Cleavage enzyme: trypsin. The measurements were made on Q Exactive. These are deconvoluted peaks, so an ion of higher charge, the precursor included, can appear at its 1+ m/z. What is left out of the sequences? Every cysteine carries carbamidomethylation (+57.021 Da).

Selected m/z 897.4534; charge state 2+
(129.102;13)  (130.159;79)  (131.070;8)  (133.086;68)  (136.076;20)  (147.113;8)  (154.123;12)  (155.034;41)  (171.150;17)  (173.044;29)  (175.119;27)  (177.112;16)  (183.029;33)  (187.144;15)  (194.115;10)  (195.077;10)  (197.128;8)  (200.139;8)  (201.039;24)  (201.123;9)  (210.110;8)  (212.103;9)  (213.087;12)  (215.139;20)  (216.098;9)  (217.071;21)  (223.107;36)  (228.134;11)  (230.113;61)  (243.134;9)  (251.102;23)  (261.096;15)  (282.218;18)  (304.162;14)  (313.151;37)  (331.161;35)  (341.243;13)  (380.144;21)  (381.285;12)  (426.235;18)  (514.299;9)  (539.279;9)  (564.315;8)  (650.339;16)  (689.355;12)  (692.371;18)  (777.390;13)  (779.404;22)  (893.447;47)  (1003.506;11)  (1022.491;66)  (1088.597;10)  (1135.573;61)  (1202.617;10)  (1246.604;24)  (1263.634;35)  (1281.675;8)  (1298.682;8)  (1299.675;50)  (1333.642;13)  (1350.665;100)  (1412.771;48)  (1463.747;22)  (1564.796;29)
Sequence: TQTLSQLENSGAFIER (prob. 0.99)
Formula: C76H124N22O28; Calculated monoisotopic mass: 1792.8955 Da; Error: -1.8 ppm; Explained intensity: 48%; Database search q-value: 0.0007; Neutral mass: 1792.892 Da
Labelled peaks: 175.119 = y1, 187.144 = internal-TL-CO, 197.128 = internal-TL-H2O, 201.123 = internal-LS, 212.103 = b2-H2O, 213.087 = b2-NH3, 215.139 = internal-TL, 216.098 = internal-SQ, 230.113 = b2, 243.134 = internal-LE, 304.162 = y2, 313.151 = b3-H2O, 331.161 = b3, 426.235 = b4-H2O, 564.315 = y4, 692.371 = y6, 779.404 = y7, 893.447 = y8, 1022.491 = y9, 1135.573 = y10, 1246.604 = y11-NH3, 1263.634 = y11, 1333.642 = y12-NH3, 1350.665 = y12, 1463.747 = y13, 1564.796 = y14